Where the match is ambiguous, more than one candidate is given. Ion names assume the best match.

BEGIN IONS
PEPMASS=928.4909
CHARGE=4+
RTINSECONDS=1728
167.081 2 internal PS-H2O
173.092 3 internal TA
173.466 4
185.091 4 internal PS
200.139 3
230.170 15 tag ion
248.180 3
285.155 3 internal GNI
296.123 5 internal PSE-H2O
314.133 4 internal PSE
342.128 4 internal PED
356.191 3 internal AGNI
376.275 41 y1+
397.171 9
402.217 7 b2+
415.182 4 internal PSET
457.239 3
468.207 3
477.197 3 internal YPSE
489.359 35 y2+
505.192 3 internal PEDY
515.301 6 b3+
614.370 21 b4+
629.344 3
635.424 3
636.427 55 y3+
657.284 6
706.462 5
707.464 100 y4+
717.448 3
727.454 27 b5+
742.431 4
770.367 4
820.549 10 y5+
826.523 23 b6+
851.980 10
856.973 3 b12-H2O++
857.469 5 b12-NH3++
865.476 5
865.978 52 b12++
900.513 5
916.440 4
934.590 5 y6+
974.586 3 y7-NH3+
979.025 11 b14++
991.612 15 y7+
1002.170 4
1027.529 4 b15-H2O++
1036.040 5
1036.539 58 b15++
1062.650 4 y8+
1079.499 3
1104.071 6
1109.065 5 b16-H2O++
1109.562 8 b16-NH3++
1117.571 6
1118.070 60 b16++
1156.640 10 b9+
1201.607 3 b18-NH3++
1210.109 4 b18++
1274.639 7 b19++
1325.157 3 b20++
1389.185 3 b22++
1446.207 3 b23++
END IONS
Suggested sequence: [TMT6plex]-GDLVLVTNDGC[Carbamidomethyl]K[TMT6plex]PEDYPSETAGNIAFIK[TMT6plex]
Estimated probability: 99%
Could also be: none
Formula: C156[13C]12H267N36[15N]3O52S; Theoretical neutral mass: 3709.9482 Da; Precursor mass error: -3.7 ppm; Cleavages seen: 20 of 27; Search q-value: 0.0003; Protein: Peptide hydrolase (CTHT_0037000, G0S7N9); Protein positions: 162-189; Organism: Chaetomium thermophilum; Observed mass: 3709.934 Da

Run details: Sampled organism(s): Thermochaetoides thermophila. Sample conditions: strain: CGMCC 3.17990; material: mycelium; medium: CCM medium; time: 3 days growth; temperature: 30, 50 and 55 °C mixed in one TMT set; fraction: 17. Digestion of the proteins employed trypsin. Fragment spectra were generated by HCD and measured on Q Exactive Plus.